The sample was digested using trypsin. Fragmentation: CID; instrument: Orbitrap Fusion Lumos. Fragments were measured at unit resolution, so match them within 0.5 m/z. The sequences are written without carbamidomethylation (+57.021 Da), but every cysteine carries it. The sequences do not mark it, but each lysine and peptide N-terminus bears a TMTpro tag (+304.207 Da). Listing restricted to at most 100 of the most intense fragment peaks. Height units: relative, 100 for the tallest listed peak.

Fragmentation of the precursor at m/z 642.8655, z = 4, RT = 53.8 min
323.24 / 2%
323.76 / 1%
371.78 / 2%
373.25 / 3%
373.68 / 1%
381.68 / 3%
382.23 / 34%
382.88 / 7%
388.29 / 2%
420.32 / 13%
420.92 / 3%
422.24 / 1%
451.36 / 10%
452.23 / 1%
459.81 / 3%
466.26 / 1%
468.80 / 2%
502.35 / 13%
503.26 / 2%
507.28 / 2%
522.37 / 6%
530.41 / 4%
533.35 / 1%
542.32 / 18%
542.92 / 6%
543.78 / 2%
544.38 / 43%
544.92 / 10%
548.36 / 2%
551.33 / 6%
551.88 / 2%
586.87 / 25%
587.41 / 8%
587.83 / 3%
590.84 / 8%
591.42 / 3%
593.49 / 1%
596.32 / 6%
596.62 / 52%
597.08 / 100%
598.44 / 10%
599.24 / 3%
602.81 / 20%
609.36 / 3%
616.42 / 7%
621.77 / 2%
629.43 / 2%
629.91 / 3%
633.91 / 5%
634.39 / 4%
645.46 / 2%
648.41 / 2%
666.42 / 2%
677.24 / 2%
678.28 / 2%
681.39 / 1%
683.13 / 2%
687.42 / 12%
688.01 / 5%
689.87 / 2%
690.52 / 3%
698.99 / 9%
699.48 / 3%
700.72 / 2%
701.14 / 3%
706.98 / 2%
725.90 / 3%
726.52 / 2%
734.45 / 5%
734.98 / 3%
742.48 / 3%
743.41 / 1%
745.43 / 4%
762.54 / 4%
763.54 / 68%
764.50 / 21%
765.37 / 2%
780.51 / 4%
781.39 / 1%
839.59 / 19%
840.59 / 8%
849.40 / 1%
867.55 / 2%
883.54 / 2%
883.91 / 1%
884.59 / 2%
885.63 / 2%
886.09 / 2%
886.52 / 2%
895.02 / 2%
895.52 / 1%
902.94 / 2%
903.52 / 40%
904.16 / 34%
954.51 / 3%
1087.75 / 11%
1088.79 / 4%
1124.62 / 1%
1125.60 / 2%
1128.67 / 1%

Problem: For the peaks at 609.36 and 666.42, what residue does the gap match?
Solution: Peak-to-peak difference 57.06; matches glycine (G), residue mass 57.02.

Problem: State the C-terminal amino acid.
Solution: Residue: lysine (K).

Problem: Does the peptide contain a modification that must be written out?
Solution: No reportable modification.

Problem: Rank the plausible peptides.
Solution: {"SSTTVSSFANSKPGSAK": "high"}

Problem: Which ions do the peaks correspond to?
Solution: y12+++ at 597.08, y5 at 763.54, b12++ at 903.52, y5++ at 382.23, b9++ at 586.87, y5 iso1 at 764.50, a6 at 839.59, b8-H2O++ at 542.32, b11++ at 687.42, y6++ at 598.44, y1 at 451.36, y8++ at 698.99, y2 at 522.37, y9++ at 734.45, b5 at 780.51, y5-H2O at 745.43, y3 at 609.36, b7 at 954.51, y4 at 666.42, y1 iso1 at 452.23, b5 iso1 at 781.39

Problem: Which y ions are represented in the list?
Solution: y1, y2, y3, y4, y5, y6, y8, y9 and y12.